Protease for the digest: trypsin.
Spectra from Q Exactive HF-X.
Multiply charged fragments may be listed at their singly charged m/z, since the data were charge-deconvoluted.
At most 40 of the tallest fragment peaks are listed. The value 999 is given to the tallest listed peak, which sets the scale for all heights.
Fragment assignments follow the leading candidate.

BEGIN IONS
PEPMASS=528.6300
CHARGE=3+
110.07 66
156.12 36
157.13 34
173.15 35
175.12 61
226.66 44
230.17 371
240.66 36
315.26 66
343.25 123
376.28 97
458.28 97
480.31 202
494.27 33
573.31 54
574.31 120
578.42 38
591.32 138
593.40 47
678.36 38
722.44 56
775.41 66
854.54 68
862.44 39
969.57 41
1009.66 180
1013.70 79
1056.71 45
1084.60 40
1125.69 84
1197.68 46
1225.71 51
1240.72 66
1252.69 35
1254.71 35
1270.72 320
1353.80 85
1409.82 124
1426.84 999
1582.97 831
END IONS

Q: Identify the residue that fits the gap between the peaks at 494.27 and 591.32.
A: Gap of 97.05 observed, consistent with residue mass 97.05 for proline (P).

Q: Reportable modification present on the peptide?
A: Yes, a TMT 6/10/11-plex tag on the N-terminus.

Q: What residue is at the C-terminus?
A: R = arginine.

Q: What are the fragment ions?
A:
175.12,y1
494.27,y4
591.32,y5
678.36,y6
775.41,y7
862.44,y8
343.25,b1
480.31,b2
240.66,b2++
593.40,b3
722.44,b4
315.26,a1
110.07,imm(H)
230.17,whole tag

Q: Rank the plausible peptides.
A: (tmt)-LHLESPSPGVYR (very strong)